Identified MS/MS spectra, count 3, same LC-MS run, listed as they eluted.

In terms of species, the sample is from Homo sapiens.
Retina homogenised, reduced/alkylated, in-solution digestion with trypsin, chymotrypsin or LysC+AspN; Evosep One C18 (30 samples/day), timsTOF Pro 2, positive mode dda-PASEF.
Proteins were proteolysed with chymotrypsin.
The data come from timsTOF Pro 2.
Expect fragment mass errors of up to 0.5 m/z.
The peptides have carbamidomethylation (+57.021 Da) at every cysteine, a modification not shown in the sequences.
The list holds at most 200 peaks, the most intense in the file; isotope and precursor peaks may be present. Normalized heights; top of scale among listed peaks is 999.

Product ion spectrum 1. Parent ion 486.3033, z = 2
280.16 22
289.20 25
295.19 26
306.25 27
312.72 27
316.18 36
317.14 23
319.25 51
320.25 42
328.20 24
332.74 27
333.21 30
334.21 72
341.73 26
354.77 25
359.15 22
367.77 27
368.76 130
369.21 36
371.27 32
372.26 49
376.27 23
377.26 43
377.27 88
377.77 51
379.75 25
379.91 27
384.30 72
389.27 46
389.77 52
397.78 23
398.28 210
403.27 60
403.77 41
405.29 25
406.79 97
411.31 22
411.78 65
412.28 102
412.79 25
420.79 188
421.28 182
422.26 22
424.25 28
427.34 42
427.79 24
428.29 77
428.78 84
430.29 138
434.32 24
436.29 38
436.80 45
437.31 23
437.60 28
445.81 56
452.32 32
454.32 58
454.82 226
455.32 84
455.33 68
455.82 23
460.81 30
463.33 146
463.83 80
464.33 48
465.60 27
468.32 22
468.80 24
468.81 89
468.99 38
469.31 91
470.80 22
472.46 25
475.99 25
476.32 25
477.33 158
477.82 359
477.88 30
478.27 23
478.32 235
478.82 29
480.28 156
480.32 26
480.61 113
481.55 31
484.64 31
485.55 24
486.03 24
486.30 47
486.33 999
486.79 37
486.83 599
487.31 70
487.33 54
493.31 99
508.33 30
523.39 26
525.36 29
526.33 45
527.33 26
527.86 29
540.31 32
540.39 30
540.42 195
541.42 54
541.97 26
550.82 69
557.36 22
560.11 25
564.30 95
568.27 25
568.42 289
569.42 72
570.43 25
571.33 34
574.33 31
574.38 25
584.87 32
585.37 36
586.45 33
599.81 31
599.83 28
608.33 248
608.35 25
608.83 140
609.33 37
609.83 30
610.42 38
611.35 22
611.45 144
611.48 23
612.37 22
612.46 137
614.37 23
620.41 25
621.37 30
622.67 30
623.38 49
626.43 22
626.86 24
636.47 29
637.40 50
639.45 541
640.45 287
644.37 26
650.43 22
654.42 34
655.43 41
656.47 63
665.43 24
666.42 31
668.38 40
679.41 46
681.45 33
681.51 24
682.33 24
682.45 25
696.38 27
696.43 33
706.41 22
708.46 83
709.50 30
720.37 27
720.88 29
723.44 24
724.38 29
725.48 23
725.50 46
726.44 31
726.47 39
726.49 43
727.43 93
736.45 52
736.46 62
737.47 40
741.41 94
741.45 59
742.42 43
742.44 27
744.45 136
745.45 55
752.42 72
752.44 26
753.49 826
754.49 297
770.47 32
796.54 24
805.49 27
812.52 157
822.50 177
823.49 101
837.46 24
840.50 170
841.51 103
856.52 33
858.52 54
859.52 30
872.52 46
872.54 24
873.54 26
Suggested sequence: VKRALANSL
Assignment confidence: very strong
Protein's organism: Homo sapiens
Peaks accounted for:
333.21 y3
744.45 y7
384.30 b3
455.32 b4
568.42 b5
639.45 b6
753.49 b7
840.50 b8
727.43 y7-NH3
822.50 b8-H2O
477.33 p-H2O++
569.42 b5 iso1
640.45 b6 iso1
745.45 y7 iso1
754.49 b7 iso1
841.51 b8 iso1

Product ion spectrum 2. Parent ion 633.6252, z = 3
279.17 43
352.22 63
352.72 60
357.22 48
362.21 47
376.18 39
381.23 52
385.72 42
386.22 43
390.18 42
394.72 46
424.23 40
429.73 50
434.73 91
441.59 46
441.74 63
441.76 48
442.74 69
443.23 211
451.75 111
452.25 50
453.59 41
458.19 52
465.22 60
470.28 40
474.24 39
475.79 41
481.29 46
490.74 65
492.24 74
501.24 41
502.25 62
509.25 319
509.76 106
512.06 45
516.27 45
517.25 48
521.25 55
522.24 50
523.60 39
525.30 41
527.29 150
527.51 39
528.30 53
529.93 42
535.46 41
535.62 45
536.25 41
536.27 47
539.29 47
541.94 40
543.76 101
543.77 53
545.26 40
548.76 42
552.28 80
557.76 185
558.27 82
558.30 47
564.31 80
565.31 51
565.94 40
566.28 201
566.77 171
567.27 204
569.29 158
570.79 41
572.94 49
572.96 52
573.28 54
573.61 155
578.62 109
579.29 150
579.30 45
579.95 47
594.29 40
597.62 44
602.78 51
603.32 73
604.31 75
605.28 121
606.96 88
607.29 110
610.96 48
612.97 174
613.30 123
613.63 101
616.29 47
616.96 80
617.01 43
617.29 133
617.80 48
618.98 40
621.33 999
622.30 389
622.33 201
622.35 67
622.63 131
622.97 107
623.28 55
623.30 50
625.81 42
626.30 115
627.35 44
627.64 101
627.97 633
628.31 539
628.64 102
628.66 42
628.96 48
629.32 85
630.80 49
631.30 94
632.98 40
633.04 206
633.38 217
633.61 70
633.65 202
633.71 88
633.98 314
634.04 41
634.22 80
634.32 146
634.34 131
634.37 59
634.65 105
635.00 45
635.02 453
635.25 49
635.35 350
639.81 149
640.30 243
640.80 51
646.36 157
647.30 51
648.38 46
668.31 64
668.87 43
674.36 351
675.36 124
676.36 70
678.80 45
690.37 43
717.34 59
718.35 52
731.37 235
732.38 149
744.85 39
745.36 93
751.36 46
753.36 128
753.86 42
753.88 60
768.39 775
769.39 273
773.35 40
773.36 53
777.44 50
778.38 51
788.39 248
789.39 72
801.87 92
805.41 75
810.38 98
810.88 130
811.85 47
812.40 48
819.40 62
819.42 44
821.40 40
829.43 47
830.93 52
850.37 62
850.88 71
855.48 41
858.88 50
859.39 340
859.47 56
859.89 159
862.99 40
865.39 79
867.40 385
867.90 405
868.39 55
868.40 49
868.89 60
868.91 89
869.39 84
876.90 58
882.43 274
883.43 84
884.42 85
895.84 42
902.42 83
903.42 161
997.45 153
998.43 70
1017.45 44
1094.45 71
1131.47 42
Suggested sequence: STDESTFDDIVHSFVSL
Assignment confidence: strong
Protein's organism: Homo sapiens
Peaks accounted for:
552.28 y5
788.39 y7
509.25 y9++
566.28 y10++
639.81 y11++
621.33 b6
768.39 b7
674.36 b12++
884.42 b16++
627.97 p-H2O+++
622.30 b6 iso1
769.39 b7 iso1
789.39 y7 iso1

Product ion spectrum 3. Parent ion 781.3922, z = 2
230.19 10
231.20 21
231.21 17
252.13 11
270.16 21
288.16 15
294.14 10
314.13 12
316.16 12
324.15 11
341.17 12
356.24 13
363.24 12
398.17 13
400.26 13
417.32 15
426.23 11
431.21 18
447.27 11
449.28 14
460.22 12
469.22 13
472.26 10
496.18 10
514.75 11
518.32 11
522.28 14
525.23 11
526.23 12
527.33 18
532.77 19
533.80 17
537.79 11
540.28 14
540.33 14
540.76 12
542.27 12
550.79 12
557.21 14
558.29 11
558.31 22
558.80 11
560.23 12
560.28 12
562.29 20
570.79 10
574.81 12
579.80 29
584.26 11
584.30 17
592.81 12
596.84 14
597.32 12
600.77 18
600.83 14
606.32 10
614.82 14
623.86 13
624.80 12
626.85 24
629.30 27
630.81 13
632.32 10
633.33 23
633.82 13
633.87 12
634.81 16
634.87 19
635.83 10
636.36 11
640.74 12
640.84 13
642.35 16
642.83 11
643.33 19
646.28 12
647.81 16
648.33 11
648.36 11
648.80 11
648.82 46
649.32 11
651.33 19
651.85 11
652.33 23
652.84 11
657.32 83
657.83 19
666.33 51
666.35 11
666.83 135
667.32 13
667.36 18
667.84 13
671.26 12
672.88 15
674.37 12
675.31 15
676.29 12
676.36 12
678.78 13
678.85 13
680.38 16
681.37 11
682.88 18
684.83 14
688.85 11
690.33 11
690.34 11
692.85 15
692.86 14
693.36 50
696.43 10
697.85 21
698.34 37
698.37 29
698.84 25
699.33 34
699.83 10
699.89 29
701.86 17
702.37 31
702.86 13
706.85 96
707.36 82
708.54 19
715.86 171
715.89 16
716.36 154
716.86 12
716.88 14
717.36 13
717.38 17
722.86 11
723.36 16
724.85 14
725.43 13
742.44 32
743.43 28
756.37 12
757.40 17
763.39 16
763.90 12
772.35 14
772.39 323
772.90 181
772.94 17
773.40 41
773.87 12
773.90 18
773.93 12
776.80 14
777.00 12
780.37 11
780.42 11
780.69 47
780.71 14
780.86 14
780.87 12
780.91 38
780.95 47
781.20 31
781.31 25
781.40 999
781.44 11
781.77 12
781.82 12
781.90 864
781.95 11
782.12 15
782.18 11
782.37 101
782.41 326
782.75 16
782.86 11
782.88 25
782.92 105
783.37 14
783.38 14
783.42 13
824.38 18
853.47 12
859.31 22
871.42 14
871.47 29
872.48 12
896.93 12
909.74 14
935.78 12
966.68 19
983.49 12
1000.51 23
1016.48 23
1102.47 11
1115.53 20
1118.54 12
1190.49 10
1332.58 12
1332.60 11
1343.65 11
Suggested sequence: EWKGKIEEDSEVL
Assignment confidence: very strong
Protein's organism: Homo sapiens
Peaks accounted for:
231.20 y2
447.27 y4
562.29 y5
1118.54 y10
316.16 b2
629.30 b5
742.44 b6
871.47 b7
1000.51 b8
1115.53 b9
666.33 b11++
715.86 b12++
426.23 b3-H2O
288.16 a2
772.39 p-H2O++
872.48 b7 iso1